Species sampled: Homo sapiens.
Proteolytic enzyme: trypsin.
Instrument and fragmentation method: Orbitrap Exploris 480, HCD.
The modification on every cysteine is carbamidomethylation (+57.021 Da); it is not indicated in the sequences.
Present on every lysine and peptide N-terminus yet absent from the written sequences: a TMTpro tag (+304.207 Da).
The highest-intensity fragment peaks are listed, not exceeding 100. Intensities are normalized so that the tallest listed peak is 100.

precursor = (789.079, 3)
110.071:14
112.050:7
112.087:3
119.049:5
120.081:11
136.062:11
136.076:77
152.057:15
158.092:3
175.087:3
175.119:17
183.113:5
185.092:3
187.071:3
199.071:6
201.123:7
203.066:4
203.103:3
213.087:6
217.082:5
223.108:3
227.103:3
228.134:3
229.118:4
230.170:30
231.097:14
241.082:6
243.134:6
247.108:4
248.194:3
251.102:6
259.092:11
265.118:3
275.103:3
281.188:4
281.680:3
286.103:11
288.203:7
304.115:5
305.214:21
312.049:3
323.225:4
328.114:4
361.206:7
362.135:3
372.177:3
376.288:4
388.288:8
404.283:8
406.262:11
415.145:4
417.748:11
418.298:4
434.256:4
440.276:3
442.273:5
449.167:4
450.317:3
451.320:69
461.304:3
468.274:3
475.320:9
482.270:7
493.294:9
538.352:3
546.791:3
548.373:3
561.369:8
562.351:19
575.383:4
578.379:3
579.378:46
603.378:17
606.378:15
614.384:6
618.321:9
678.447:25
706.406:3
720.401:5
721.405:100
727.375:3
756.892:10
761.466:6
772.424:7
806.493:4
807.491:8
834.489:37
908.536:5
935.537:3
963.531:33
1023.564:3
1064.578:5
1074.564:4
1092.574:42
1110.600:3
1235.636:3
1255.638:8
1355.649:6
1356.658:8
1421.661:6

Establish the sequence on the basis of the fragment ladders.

The precursor's neutral mass is 2364.215 Da, given m/z 789.079 and charge 3+.

Starting from water plus a proton (19.018), the y series reads from the C-terminus:
y1 451.320: +432.302 = K(+304.21)
y2 579.378: +128.058 = Q
y3 678.447: +99.069 = V
y4 807.491: +129.044 = E
y5 908.536: +101.045 = T
y6 1023.564: +115.028 = D
y7 1110.600: +87.036 = S
From the end of the y ladder to the whole peptide (MH+): 1254.62 = an unassigned stretch

b series read N-terminus first; origin at a proton (1.007):
b1 406.262: +405.255 = T with the terminal +304.21
b2 493.294: +87.032 = S
b3 606.378: +113.084 = L/I
b4 721.405: +115.027 = D
b5 834.489: +113.084 = L/I
b6 963.531: +129.042 = E
b7 1092.574: +129.043 = E
b8 1255.638: +163.064 = Y

It matches TSLDIEEYSDTEVQK, which is 2364.219 Da by calculation. The masses do not tell L from I, so that choice is not read from the ladders.

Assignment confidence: near certain
Fragment assignments:
136.076 imm. Y
183.113 int SL-18
199.071 int DT-18
201.123 int SL
203.066 int SD
203.103 int TE-28
213.087 int TE-18
217.082 int DT
223.108 int YS-28
228.134 int VQ
229.118 int LD
231.097 int TE
241.082 int EE-18
243.134 int IE
251.102 int YS
259.092 int EE
281.680 y2-17^2
286.103 int SDT-18
304.115 int SDT
305.214 cleaved tag
372.177 int IEE
406.262 b1
451.320 y1
493.294 b2
546.791 y7-18^2
561.369 y2-18
562.351 y2-17
578.379 a3
579.378 y2
606.378 b3
678.447 y3
721.405 b4
806.493 a5
807.491 y4
834.489 b5
908.536 y5
935.537 a6
963.531 b6
1023.564 y6
1064.578 a7
1074.564 b7-18
1092.574 b7
1110.600 y7
1255.638 b8